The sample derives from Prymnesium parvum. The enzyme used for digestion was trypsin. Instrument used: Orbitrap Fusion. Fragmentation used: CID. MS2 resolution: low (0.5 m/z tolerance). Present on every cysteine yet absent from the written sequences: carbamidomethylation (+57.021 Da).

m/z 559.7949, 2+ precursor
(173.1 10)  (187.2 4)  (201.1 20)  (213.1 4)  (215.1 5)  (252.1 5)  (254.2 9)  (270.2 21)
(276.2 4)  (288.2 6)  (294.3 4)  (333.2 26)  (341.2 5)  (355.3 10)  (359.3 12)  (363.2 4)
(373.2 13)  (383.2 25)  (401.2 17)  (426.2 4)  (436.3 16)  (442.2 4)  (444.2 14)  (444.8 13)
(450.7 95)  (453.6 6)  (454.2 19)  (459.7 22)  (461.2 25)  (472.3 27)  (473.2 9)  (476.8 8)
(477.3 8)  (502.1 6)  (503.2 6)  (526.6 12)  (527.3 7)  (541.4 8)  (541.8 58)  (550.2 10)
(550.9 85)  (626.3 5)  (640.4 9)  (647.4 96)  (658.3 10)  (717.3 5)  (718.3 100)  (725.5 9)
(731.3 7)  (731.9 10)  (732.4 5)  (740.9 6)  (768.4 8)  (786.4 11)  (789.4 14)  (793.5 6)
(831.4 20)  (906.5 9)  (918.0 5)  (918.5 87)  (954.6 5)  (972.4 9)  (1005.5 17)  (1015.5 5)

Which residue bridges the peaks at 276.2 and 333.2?
For a gap of 57.0, the match is glycine (G), with residue mass 57.0.

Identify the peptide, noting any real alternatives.
LSSLAWQGEK, 99%

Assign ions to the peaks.
a2: 173.1
b2: 201.1
b3-H2O: 270.2
y2: 276.2
b3: 288.2
y3: 333.2
a4: 373.2
b4-H2O: 383.2
b4: 401.2
y4-NH3: 444.2
y8-H2O²⁺: 450.7
b5-H2O: 454.2
y8²⁺: 459.7
y4: 461.2
b5: 472.3
b5 M+1: 473.2
y9²⁺: 503.2
prec-H2O²⁺: 550.9
b6-H2O: 640.4
y5: 647.4
b6: 658.3
y6: 718.3
b7-H2O: 768.4
b7: 786.4
y7: 831.4
y8: 918.5
b9-H2O: 954.6
b9: 972.4
y9: 1005.5

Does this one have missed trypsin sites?
None were missed.